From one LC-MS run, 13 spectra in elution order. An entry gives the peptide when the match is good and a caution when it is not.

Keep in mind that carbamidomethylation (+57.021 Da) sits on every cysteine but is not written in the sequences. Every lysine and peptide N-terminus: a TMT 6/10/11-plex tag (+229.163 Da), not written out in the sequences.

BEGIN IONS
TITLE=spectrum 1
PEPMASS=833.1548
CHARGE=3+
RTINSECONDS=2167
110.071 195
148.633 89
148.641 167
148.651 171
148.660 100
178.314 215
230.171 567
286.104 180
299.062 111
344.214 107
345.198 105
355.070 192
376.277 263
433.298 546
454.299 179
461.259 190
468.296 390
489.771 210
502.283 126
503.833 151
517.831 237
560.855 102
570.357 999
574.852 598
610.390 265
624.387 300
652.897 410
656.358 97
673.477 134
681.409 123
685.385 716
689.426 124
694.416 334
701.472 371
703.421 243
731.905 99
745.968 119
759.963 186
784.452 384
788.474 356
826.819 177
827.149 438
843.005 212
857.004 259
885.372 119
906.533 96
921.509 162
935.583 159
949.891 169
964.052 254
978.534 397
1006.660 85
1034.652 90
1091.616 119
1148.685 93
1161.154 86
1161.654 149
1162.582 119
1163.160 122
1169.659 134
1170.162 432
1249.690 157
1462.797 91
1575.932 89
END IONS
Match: NKPHVNVGTIGHVDHGK picked at isotope +1 (0.99)
Elemental formula: C102[13C]12H185N30[15N]3O29 | Stretches of unproven order: P3-H4
Peak identities:
| m/z | ion |
|---|---|
| 376.277 | y1 |
| 433.298 | y2 |
| 570.357 | y3 |
| 685.385 | y4 |
| 784.452 | y5 |
| 921.509 | y6 |
| 461.259 | y6++ |
| 978.534 | y7 |
| 489.771 | y7++ |
| 1091.616 | y8 |
| 1249.690 | y10 |
| 1462.797 | y12 |
| 731.905 | y12++ |
| 344.214 | b1 |
| 701.472 | b2 |
| 935.583 | b4 |
| 468.296 | b4++ |
| 1034.652 | b5 |
| 517.831 | b5++ |
| 574.852 | b6++ |
| 624.387 | b7++ |
| 652.897 | b8++ |
| 703.421 | b9++ |
| 759.963 | b10++ |
| 1575.932 | b11 |
| 788.474 | b11++ |
| 857.004 | b12++ |
| 906.533 | b13++ |
| 964.052 | b14++ |
| 694.416 | b9-H2O++ |
| 673.477 | a2 |
| 1006.660 | a5 |
| 826.819 | p-H2O+++ |
| 827.149 | p-NH3+++ |
| 110.071 | imm. H |
| 230.171 | cleaved tag |

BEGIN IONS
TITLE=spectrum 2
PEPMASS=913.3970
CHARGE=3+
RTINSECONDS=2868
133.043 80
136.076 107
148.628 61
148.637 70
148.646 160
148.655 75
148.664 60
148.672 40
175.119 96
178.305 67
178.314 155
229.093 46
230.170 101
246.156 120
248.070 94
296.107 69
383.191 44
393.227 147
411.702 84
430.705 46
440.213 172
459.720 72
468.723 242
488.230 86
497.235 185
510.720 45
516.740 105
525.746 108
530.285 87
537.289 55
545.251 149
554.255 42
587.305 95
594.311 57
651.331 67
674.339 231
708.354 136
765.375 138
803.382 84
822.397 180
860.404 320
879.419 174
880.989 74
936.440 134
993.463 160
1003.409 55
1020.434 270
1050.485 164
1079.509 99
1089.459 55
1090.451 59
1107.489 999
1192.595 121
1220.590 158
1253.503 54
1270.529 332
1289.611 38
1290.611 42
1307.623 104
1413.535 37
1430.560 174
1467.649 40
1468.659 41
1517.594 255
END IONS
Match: YGSGGGGGGGGGGLSCYSCGESGHFAR picked at isotope +1 (0.99)
Elemental formula: C109[13C]4H166N35[15N]O40S2 | Stretches of unproven order: Y1-S3, G13-L14, Y17-S18, H24-F25
Peak identities:
| m/z | ion |
|---|---|
| 175.119 | y1 |
| 246.156 | y2 |
| 530.285 | y4 |
| 587.305 | y5 |
| 674.339 | y6 |
| 803.382 | y7 |
| 860.404 | y8 |
| 430.705 | y8++ |
| 1020.434 | y9 |
| 510.720 | y9++ |
| 1270.529 | y11 |
| 1430.560 | y12 |
| 1517.594 | y13 |
| 537.289 | b3 |
| 594.311 | b4 |
| 651.331 | b5 |
| 708.354 | b6 |
| 765.375 | b7 |
| 822.397 | b8 |
| 879.419 | b9 |
| 936.440 | b10 |
| 993.463 | b11 |
| 1050.485 | b12 |
| 1220.590 | b14 |
| 1307.623 | b15 |
| 1467.649 | b16 |
| 1003.409 | y9-NH3 |
| 1089.459 | y10-H2O |
| 1253.503 | y11-NH3 |
| 1413.535 | y12-NH3 |
| 1289.611 | b15-H2O |
| 1192.595 | a14 |
| 229.093 | internal-GGGG |
| 248.070 | internal-SC |
| 133.043 | imm. C(cam) |
| 136.076 | imm. Y |
| 230.170 | cleaved tag |
| 1290.611 | b15-H2O isotope |
| 1468.659 | b16 isotope |

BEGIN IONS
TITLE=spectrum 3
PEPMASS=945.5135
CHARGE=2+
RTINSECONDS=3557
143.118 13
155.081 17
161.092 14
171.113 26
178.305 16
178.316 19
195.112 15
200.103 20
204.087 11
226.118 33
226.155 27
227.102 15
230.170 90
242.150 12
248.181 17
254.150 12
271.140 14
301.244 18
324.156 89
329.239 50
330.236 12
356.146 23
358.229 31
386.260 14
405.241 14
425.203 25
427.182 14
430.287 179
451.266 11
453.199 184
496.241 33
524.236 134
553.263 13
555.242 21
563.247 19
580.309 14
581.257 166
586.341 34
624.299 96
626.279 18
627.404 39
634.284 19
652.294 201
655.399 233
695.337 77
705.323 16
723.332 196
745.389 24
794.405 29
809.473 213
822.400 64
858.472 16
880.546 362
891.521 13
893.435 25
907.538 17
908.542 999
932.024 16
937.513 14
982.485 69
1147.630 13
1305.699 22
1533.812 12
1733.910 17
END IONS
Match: VTPQPGVPPEEAGAAVAA (0.80)
Peak identities:
| m/z | ion |
|---|---|
| 161.092 | y2 |
| 982.485 | y11 |
| 329.239 | b1 |
| 430.287 | b2 |
| 655.399 | b4 |
| 809.473 | b6 |
| 908.542 | b7 |
| 242.150 | y3-H2O |
| 891.521 | b7-NH3 |
| 301.244 | a1 |
| 627.404 | a4 |
| 880.546 | a7 |
| 143.118 | internal-AV-CO |
| 155.081 | internal-PG |
| 171.113 | internal-AV |
| 195.112 | internal-PP |
| 200.103 | internal-AGA |
| 226.118 | internal-PQ |
| 227.102 | internal-PE |
| 254.150 | internal-PGV |
| 271.140 | internal-AGAA |
| 324.156 | internal-PPE |
| 356.146 | internal-PEE |
| 427.182 | internal-PEEA |
| 453.199 | internal-PPEE |
| 524.236 | internal-PPEEA |
| 555.242 | internal-PEEAGA |
| 581.257 | internal-PPEEAG |
| 230.170 | cleaved tag |

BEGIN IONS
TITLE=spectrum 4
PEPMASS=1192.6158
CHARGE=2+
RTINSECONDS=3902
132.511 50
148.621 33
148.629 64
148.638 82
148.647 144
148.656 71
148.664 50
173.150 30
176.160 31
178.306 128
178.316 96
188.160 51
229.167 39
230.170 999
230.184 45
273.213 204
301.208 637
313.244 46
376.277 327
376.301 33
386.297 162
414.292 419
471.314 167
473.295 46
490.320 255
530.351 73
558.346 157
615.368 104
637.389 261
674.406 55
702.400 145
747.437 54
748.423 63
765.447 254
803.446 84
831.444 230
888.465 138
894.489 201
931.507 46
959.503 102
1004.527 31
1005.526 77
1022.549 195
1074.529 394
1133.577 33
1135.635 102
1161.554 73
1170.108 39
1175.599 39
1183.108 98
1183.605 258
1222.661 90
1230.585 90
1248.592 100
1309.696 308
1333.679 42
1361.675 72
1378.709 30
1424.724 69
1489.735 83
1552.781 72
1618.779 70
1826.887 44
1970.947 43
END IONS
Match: AIGSGSEGADSSLQEQFNK picked at isotope +1 (0.99)
Elemental formula: C95[13C]8H165N25[15N]2O37 | Stretches of unproven order: none
Peak identities:
| m/z | ion |
|---|---|
| 376.277 | y1 |
| 490.320 | y2 |
| 637.389 | y3 |
| 765.447 | y4 |
| 894.489 | y5 |
| 1022.549 | y6 |
| 1135.635 | y7 |
| 1222.661 | y8 |
| 1309.696 | y9 |
| 1424.724 | y10 |
| 1552.781 | y12 |
| 301.208 | b1 |
| 414.292 | b2 |
| 471.314 | b3 |
| 558.346 | b4 |
| 615.368 | b5 |
| 702.400 | b6 |
| 831.444 | b7 |
| 888.465 | b8 |
| 959.503 | b9 |
| 1074.529 | b10 |
| 1161.554 | b11 |
| 1248.592 | b12 |
| 1361.675 | b13 |
| 1489.735 | b14 |
| 1618.779 | b15 |
| 473.295 | y2-NH3 |
| 747.437 | y4-H2O |
| 748.423 | y4-NH3 |
| 1005.526 | y6-NH3 |
| 1230.585 | b12-H2O |
| 273.213 | a1 |
| 386.297 | a2 |
| 530.351 | a4 |
| 674.406 | a6 |
| 803.446 | a7 |
| 931.507 | a9 |
| 1333.679 | a13 |
| 1183.108 | p-H2O++ |
| 1183.605 | p-NH3++ |
| 230.170 | cleaved tag |

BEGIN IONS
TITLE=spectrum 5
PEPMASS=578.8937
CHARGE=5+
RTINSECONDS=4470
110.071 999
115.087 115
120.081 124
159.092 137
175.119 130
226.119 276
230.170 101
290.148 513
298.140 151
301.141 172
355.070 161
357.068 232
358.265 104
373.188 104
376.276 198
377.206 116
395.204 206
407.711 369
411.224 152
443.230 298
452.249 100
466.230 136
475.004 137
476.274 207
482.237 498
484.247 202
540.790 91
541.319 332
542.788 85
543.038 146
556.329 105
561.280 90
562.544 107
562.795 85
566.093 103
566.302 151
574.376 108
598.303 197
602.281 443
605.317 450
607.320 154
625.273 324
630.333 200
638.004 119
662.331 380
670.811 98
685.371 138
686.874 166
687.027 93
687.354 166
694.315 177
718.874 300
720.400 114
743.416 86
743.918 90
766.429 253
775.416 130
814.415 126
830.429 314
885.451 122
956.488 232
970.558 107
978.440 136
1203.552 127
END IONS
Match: M[Oxidation]VEPQHLDQLLHPQFHDPSGYR picked at isotope +1 (0.99)
Elemental formula: C126[13C]4H194N35[15N]O37S | Stretches of unproven order: P4-Q5, P13-Q14, G20-Y21
Peak identities:
| m/z | ion |
|---|---|
| 175.119 | y1 |
| 395.204 | y3 |
| 482.237 | y4 |
| 290.148 | y5++ |
| 694.315 | y6 |
| 978.440 | y8 |
| 1203.552 | y10 |
| 602.281 | y10++ |
| 670.811 | y11++ |
| 377.206 | b1 |
| 476.274 | b2 |
| 605.317 | b3 |
| 830.429 | b5 |
| 484.247 | b6++ |
| 540.790 | b7++ |
| 598.303 | b8++ |
| 662.331 | b9++ |
| 718.874 | b10++ |
| 775.416 | b11++ |
| 638.004 | b14+++ |
| 687.027 | b15+++ |
| 561.280 | y5-H2O |
| 541.319 | b3-CH4SO |
| 766.429 | b5-CH4SO |
| 226.119 | internal-PQ |
| 373.188 | internal-PQF |
| 625.273 | internal-PQFHD |
| 110.071 | imm. H |
| 120.081 | imm. F |
| 230.170 | cleaved tag |

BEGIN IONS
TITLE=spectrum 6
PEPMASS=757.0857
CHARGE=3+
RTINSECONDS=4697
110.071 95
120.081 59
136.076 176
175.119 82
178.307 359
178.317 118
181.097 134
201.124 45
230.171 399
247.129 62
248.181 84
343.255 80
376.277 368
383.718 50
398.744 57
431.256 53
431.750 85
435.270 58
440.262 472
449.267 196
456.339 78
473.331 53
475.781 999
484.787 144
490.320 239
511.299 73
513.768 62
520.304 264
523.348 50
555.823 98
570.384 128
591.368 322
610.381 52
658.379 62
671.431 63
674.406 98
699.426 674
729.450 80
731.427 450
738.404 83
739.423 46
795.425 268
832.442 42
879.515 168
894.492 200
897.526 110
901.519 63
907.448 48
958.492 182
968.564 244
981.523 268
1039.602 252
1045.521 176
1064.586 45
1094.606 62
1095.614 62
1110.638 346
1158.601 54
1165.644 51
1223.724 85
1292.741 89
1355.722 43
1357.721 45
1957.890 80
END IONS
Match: IINEPTAAALSYGM[Oxidation]TNK picked at isotope +1 (0.99)
Elemental formula: C94[13C]8H168N22[15N]2O31S | Stretches of unproven order: P5-T6
Peak identities:
| m/z | ion |
|---|---|
| 376.277 | y1 |
| 490.320 | y2 |
| 591.368 | y3 |
| 738.404 | y4 |
| 795.425 | y5 |
| 958.492 | y6 |
| 1045.521 | y7 |
| 1158.601 | y8 |
| 343.255 | b1 |
| 456.339 | b2 |
| 570.384 | b3 |
| 699.426 | b4 |
| 897.526 | b6 |
| 968.564 | b7 |
| 1039.602 | b8 |
| 1110.638 | b9 |
| 1223.724 | b10 |
| 674.406 | y4-CH4SO |
| 731.427 | y5-CH4SO |
| 894.492 | y6-CH4SO |
| 981.523 | y7-CH4SO |
| 1094.606 | y8-CH4SO |
| 1165.644 | y9-CH4SO |
| 879.515 | b6-H2O |
| 1292.741 | b11-H2O |
| 671.431 | a4 |
| 201.124 | internal-LS |
| 136.076 | imm. Y |
| 230.171 | cleaved tag |
| 1095.614 | y8-CH4SO isotope |

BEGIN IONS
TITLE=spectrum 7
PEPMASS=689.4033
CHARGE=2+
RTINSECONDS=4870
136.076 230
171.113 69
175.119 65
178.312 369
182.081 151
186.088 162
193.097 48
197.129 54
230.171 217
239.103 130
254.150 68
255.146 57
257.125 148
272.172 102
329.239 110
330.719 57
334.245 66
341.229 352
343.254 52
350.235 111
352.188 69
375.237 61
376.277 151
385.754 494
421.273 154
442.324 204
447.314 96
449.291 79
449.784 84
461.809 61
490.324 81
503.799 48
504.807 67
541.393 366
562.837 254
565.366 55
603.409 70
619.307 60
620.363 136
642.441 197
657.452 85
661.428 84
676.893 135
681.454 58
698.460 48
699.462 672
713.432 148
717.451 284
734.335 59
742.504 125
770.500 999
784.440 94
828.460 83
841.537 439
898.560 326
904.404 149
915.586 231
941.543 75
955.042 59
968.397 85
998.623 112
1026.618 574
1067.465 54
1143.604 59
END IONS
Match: VLVTGAAGQIGY (0.99)
Elemental formula: C60[13C]4H105N14[15N]O18 | Precursor error: +3.9 ppm | Stretches of unproven order: none
Peak identities:
| m/z | ion |
|---|---|
| 182.081 | y1 |
| 239.103 | y2 |
| 352.188 | y3 |
| 329.239 | b1 |
| 442.324 | b2 |
| 541.393 | b3 |
| 642.441 | b4 |
| 699.462 | b5 |
| 770.500 | b6 |
| 841.537 | b7 |
| 898.560 | b8 |
| 1026.618 | b9 |
| 681.454 | b5-H2O |
| 742.504 | a6 |
| 998.623 | a9 |
| 171.113 | internal-IG |
| 186.088 | internal-GQ |
| 257.125 | internal-AGQ |
| 136.076 | imm. Y |
| 230.171 | cleaved tag |

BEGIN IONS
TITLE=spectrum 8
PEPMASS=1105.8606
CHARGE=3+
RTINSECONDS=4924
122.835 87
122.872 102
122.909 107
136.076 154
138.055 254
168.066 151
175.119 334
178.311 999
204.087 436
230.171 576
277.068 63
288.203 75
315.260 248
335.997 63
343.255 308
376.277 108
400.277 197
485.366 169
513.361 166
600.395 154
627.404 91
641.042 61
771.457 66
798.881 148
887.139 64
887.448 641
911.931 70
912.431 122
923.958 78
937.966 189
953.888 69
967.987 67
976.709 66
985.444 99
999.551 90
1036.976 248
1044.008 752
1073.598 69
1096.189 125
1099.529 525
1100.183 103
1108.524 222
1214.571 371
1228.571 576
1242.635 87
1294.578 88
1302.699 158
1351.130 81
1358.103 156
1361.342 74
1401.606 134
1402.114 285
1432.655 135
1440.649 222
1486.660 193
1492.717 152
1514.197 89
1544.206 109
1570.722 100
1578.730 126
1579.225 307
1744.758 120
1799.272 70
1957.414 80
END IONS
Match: LGLSGGGGGGGGGESYPERPDEPDCIYYLR picked at isotope +1 (0.99)
Elemental formula: C140[13C]4H217N38[15N]O49S | Stretches of unproven order: G12-E14, S15-Y16, P17-E18, P20-D21, P23-D24
Peak identities:
| m/z | ion |
|---|---|
| 175.119 | y1 |
| 288.203 | y2 |
| 887.448 | y6 |
| 1099.529 | y8 |
| 1228.571 | y9 |
| 1440.649 | y11 |
| 798.881 | y12++ |
| 911.931 | y14++ |
| 1036.976 | y16++ |
| 1358.103 | y26++ |
| 1401.606 | y27++ |
| 1486.660 | y29++ |
| 343.255 | b1 |
| 400.277 | b2 |
| 513.361 | b3 |
| 600.395 | b4 |
| 771.457 | b7 |
| 999.551 | b11 |
| 1242.635 | b14 |
| 1492.717 | b16 |
| 937.966 | b19++ |
| 1044.008 | b21++ |
| 1108.524 | b22++ |
| 1214.571 | b24++ |
| 1294.578 | b25++ |
| 1351.130 | b26++ |
| 1432.655 | b27++ |
| 1514.197 | b28++ |
| 1570.722 | b29++ |
| 985.444 | y7-NH3 |
| 1578.730 | y12-H2O |
| 315.260 | a1 |
| 485.366 | a3 |
| 136.076 | imm. Y |
| 230.171 | cleaved tag |
| 912.431 | y14++ isotope |
| 1402.114 | y27++ isotope |

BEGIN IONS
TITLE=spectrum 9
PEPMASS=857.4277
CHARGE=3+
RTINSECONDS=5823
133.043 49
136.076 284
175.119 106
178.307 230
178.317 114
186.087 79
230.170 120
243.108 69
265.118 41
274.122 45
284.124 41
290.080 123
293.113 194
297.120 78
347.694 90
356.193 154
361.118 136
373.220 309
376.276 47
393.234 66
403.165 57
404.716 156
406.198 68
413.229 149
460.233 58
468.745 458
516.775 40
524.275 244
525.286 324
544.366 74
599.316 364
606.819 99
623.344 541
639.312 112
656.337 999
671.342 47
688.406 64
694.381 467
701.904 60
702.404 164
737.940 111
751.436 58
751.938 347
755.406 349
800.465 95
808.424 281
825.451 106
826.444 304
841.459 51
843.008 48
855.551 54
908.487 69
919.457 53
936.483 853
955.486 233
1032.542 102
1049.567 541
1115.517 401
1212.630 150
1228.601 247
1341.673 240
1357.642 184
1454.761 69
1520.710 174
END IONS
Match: YMVANQLYELCEAVGPEPTR picked at isotope +1 (0.99)
Elemental formula: C110[13C]4H178N27[15N]O35S2 | Stretches of unproven order: P16-E17, P18-T19
Peak identities:
| m/z | ion |
|---|---|
| 175.119 | y1 |
| 373.220 | y3 |
| 599.316 | y5 |
| 656.337 | y6 |
| 755.406 | y7 |
| 826.444 | y8 |
| 955.486 | y9 |
| 1115.517 | y10 |
| 1228.601 | y11 |
| 1357.642 | y12 |
| 1520.710 | y13 |
| 393.234 | b1 |
| 524.275 | b2 |
| 623.344 | b3 |
| 694.381 | b4 |
| 808.424 | b5 |
| 936.483 | b6 |
| 1049.567 | b7 |
| 1212.630 | b8 |
| 1341.673 | b9 |
| 1454.761 | b10 |
| 356.193 | y3-NH3 |
| 639.312 | y6-NH3 |
| 404.716 | y8-H2O++ |
| 919.457 | b6-NH3 |
| 1032.542 | b7-NH3 |
| 908.487 | a6 |
| 186.087 | internal-AN |
| 243.108 | internal-NQ |
| 265.118 | internal-YE-CO |
| 274.122 | internal-LC |
| 284.124 | internal-GPE |
| 290.080 | internal-CE |
| 293.113 | internal-YE |
| 361.118 | internal-CEA |
| 403.165 | internal-ELC |
| 406.198 | internal-LYE |
| 133.043 | imm. C(cam) |
| 136.076 | imm. Y |
| 230.170 | cleaved tag |

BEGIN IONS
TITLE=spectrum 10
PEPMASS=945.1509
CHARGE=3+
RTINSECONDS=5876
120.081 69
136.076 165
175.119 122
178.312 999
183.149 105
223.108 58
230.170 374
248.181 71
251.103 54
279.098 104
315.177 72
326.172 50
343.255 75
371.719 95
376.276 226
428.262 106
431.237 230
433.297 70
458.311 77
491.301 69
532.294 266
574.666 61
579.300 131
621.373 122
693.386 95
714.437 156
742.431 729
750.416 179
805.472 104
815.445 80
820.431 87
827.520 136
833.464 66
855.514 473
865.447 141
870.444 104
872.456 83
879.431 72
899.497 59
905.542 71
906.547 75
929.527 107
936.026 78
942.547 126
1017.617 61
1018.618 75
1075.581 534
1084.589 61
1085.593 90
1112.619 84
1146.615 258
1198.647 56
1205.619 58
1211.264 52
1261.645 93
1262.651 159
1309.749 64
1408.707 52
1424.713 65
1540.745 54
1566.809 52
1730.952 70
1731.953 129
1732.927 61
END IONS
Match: TSGGPLISTSYDYDAPIDEYGLLR picked at isotope +1 (0.90)
Elemental formula: C124[13C]4H195N28[15N]O43 | Stretches of unproven order: T1-G4, P5-L6, T9-D12, P16-I17, G21-L23
Peak identities:
| m/z | ion |
|---|---|
| 175.119 | y1 |
| 458.311 | y4 |
| 621.373 | y5 |
| 750.416 | y6 |
| 865.447 | y7 |
| 1075.581 | y9 |
| 1146.615 | y10 |
| 1261.645 | y11 |
| 1424.713 | y12 |
| 532.294 | b4 |
| 742.431 | b6 |
| 855.514 | b7 |
| 942.547 | b8 |
| 1408.707 | b12 |
| 1112.619 | b10-H2O |
| 714.437 | a6 |
| 827.520 | a7 |
| 326.172 | internal-PID |
| 136.076 | imm. Y |
| 230.170 | cleaved tag |
| 1262.651 | y11 isotope |

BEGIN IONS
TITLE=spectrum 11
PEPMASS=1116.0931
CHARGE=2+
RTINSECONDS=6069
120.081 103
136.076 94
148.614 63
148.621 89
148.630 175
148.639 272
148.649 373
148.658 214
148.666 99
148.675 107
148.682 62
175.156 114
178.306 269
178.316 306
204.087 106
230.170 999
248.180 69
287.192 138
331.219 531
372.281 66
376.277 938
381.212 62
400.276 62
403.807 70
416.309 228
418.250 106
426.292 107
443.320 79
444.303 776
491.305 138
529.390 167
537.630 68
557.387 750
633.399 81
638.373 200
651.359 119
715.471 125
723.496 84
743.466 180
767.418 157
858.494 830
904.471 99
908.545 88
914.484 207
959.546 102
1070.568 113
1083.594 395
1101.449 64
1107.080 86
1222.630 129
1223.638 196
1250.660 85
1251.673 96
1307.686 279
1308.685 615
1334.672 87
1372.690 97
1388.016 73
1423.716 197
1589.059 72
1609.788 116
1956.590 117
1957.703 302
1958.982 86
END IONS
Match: TIIWN[Deamidated]GPM[Oxidation]GVFEFDK picked at isotope +2 (0.90)
Elemental formula: C99[13C]8H159N19[15N]2O28S | Stretches of unproven order: G6-M8, G9-V10
Peak identities:
| m/z | ion |
|---|---|
| 376.277 | y1 |
| 491.305 | y2 |
| 638.373 | y3 |
| 767.418 | y4 |
| 914.484 | y5 |
| 1070.568 | y7 |
| 331.219 | b1 |
| 444.303 | b2 |
| 557.387 | b3 |
| 743.466 | b4 |
| 858.494 | b5 |
| 1250.660 | y9-CH4SO |
| 1307.686 | y10-CH4SO |
| 426.292 | b2-H2O |
| 416.309 | a2 |
| 529.390 | a3 |
| 715.471 | a4 |
| 120.081 | imm. F |
| 230.170 | cleaved tag |
| 1251.673 | y9-CH4SO isotope |
| 1308.685 | y10-CH4SO isotope |

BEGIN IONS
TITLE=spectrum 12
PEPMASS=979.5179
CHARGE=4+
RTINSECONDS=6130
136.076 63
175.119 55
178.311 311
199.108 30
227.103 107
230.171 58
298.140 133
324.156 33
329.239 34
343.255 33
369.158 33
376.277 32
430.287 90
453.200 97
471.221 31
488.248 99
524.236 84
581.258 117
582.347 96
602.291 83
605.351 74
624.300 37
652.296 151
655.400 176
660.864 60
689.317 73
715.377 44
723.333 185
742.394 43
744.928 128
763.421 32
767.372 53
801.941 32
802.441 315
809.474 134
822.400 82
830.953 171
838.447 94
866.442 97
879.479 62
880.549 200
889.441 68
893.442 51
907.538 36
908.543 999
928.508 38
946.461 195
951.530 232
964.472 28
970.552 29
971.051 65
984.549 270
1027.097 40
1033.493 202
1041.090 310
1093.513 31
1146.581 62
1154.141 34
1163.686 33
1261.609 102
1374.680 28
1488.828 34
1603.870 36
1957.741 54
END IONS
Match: IFN[Deamidated]GSGKPIDNGPPILPEAYLDISGSSINPSER picked at isotope +1 (0.90)
Elemental formula: C169[13C]8H279N41[15N]2O56 | Stretches of unproven order: F2-N3, G4-K7, P8-D10, N11-Y20, P30-E32
Peak identities:
| m/z | ion |
|---|---|
| 175.119 | y1 |
| 488.248 | y4 |
| 602.291 | y5 |
| 715.377 | y6 |
| 889.441 | y8 |
| 946.461 | y9 |
| 1033.493 | y10 |
| 1146.581 | y11 |
| 1261.609 | y12 |
| 1374.680 | y13 |
| 343.255 | b1 |
| 605.351 | b3 |
| 1163.686 | b7 |
| 582.347 | b7++ |
| 744.928 | b10++ |
| 471.221 | y4-NH3 |
| 298.140 | internal-PEA |
| 689.317 | internal-PEAYLD |
| 136.076 | imm. Y |
| 230.171 | cleaved tag |

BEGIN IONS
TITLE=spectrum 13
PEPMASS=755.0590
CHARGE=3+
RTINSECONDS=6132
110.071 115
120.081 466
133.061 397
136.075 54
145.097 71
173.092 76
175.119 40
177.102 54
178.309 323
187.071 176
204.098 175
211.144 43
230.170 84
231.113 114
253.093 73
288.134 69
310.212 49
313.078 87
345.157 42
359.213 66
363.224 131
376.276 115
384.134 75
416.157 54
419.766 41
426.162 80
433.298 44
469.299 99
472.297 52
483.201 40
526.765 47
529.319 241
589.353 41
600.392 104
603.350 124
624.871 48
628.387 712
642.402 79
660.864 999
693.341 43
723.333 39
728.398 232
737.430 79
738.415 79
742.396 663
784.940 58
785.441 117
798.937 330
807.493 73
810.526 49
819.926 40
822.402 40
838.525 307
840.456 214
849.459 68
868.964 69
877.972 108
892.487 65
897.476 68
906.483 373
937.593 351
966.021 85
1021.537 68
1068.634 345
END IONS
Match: ELGVPIVMHDYLTGGFTAN (0.99)
Elemental formula: C100[13C]4H160N23[15N]O30S | Precursor error: -0.3 ppm | Stretches of unproven order: P5-I6, F16-T17
Peak identities:
| m/z | ion |
|---|---|
| 133.061 | y1 |
| 204.098 | y2 |
| 359.213 | b1 |
| 472.297 | b2 |
| 529.319 | b3 |
| 628.387 | b4 |
| 838.525 | b6 |
| 937.593 | b7 |
| 1068.634 | b8 |
| 603.350 | b9++ |
| 660.864 | b10++ |
| 742.396 | b11++ |
| 798.937 | b12++ |
| 849.459 | b13++ |
| 877.972 | b14++ |
| 906.483 | b15++ |
| 187.071 | y2-NH3 |
| 840.456 | b13-H2O++ |
| 868.964 | b14-H2O++ |
| 897.476 | b15-H2O++ |
| 1021.537 | b17-H2O++ |
| 600.392 | a4 |
| 810.526 | a6 |
| 145.097 | internal-TA-CO |
| 173.092 | internal-TA |
| 211.144 | internal-PI |
| 253.093 | internal-HD |
| 310.212 | internal-VPI |
| 384.134 | internal-MHD |
| 416.157 | internal-HDY |
| 483.201 | internal-VMHD |
| 693.341 | internal-PIVMHD |
| 110.071 | imm. H |
| 120.081 | imm. F |
| 136.075 | imm. Y |
| 230.170 | cleaved tag |

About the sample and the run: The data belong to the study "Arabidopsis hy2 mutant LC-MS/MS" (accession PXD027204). In terms of species, the sample is from Arabidopsis thaliana. Experimental condition: strain: Col-4; material: seedlings; genotype: wild type; medium: half-strength Murashige and Skoog, 1% sucrose, agar; fraction: 5. The sample was digested using trypsin. The fragmentation method was HCD, and the measurements were made on Orbitrap Fusion Lumos.